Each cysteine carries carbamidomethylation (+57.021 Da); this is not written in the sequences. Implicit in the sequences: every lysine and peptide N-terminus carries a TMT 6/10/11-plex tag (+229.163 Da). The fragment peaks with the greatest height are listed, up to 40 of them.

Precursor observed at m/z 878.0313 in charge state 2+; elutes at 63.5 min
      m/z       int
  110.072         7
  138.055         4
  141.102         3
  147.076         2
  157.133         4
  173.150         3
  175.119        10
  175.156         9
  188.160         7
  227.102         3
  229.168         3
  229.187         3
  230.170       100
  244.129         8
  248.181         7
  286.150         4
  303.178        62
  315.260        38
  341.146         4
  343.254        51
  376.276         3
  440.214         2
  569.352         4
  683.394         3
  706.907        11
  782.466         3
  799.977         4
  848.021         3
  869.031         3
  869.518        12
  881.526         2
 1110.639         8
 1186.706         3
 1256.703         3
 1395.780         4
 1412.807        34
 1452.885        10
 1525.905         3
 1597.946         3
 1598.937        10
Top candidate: LPENVVVKDQR 99%
Mods: only the fixed ones | Mass error: +1.4 ppm | Share of listed intensity explained: 79% | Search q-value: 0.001 | Precursor neutral mass: 1754.048 Da | Termini: one end was not made by the enzyme | Residues the ladder does not order: P2-E3, V7-D9
Peaks accounted for: 175.119 [y1], 227.102 [internal PE], 230.170 [intact tag], 286.150 [y2-NH3], 303.178 [y2], 315.260 [a1], 341.146 [internal PEN], 343.254 [b1], 440.214 [internal PENV], 569.352 [b3], 683.394 [b4], 706.907 [y10^2], 782.466 [b5], 869.031 [precursor-H2O^2], 869.518 [precursor-NH3^2], 881.526 [b6], 1186.706 [y8], 1395.780 [y10-NH3], 1412.807 [y10], 1452.885 [b9]

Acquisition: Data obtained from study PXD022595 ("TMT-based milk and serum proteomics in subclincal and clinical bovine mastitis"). The biological material was derived from Bos taurus. Naturally occurring bovine mastitis was studied by quantifying milk and serum proteome changes in healthy cows, cows with subclinical mastitis and cows with clinical mastitis. Samples from individual cows were TMT sixplex labelled together with a pooled internal standard and analysed by shotgun LC-MS/MS; these runs are the serum sets. The proteins were cleaved with trypsin. Spectra were acquired on Q Exactive.